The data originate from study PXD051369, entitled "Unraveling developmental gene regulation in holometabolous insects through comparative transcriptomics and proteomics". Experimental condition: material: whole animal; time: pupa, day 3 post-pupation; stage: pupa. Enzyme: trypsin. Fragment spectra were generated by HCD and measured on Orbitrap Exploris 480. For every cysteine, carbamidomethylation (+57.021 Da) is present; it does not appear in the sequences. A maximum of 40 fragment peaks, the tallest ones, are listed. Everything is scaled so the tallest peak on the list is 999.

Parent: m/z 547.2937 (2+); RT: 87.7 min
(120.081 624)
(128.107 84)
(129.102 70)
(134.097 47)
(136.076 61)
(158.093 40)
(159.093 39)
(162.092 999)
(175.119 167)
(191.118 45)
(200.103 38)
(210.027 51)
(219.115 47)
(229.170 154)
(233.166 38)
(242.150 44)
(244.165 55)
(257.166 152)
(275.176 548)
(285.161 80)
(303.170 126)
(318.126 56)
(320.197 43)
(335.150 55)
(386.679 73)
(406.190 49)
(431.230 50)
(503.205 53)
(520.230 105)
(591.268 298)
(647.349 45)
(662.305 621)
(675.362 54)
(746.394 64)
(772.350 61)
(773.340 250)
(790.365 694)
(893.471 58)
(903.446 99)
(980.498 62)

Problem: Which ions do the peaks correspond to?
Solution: y1 +R 175.12, y2 +C 335.15, y5 +QVL 675.36, y6 +A 746.39, y7 +F 893.47, y8 +S 980.50, y1-NH3 158.09, y2-NH3 318.13, a3 320.20, imm(F) 120.08

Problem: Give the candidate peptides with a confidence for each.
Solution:
#1 ISFAQVLCR (99%)

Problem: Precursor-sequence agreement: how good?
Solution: That is an error of -2.0 ppm, since the calculated m/z is 547.2948.

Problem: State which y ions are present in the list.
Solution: y1, y2, y5, y6, y7 and y8.

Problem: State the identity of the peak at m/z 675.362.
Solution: m/z 675.362 corresponds to y5, i.e. the last 5 residues (QVLCR), charge 1+.